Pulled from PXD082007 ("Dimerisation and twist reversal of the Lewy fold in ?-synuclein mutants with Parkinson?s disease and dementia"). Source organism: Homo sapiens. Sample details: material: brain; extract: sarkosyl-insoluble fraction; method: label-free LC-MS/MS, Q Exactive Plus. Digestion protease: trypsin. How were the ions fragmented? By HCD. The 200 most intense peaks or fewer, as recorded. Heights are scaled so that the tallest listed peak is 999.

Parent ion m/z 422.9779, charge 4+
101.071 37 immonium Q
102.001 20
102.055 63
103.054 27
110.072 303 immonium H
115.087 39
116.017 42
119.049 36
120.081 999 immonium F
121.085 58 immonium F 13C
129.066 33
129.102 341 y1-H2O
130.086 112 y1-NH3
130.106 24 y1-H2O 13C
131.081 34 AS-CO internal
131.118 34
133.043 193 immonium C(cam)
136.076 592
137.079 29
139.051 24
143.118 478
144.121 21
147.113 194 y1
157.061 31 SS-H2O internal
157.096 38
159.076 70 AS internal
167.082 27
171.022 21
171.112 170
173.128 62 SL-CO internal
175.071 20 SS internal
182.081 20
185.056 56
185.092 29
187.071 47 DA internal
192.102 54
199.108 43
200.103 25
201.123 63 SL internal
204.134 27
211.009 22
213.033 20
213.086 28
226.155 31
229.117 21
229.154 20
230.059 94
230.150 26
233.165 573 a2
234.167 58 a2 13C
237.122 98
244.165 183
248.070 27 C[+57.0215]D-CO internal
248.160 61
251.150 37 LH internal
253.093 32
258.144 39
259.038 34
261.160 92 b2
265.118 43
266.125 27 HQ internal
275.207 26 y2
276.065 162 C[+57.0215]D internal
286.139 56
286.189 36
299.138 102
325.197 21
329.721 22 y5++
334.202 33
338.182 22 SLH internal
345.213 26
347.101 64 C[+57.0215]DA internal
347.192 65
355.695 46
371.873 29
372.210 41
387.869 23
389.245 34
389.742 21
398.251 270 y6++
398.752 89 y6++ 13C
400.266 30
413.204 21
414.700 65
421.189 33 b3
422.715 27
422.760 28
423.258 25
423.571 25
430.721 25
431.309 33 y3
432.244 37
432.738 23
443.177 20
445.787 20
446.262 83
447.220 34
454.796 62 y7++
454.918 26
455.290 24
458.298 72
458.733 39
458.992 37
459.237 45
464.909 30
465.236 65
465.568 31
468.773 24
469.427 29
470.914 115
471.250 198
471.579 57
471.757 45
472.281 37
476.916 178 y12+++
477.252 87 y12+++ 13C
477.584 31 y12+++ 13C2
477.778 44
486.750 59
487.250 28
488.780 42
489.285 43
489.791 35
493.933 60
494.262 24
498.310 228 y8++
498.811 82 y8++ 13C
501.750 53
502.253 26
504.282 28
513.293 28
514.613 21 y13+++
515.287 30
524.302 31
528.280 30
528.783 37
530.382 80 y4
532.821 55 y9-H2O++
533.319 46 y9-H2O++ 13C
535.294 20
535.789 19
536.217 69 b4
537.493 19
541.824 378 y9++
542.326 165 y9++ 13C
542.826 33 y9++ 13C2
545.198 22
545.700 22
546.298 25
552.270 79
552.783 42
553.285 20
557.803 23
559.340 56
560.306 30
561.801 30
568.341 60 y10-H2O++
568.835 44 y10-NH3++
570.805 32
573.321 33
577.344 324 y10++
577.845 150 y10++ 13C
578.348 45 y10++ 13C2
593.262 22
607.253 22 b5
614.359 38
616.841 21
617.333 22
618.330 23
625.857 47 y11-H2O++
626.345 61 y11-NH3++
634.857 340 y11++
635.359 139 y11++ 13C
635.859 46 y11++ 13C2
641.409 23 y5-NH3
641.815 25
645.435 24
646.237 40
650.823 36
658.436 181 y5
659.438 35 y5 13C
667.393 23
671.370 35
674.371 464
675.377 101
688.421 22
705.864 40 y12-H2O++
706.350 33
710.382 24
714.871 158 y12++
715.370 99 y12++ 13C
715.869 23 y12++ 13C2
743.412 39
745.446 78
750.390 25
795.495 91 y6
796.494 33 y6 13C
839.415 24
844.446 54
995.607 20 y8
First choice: FIC[+57.0215]DASSLHQVRKK
Estimated confidence: 99%
Other candidates: nothing close
Modifications: carbamidomethylation on C3 | Formula: C73H121N23O21S | Mass error: -0.2 ppm | Explained intensity: 53% | Bond coverage: 13 of 13 | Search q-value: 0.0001 | Source protein: Translational activator of cytochrome c oxidase 1 (TACO1, Q9BSH4) | Location: 232-245 | Observed mass: 1687.882 Da | Order not shown by the fragments: none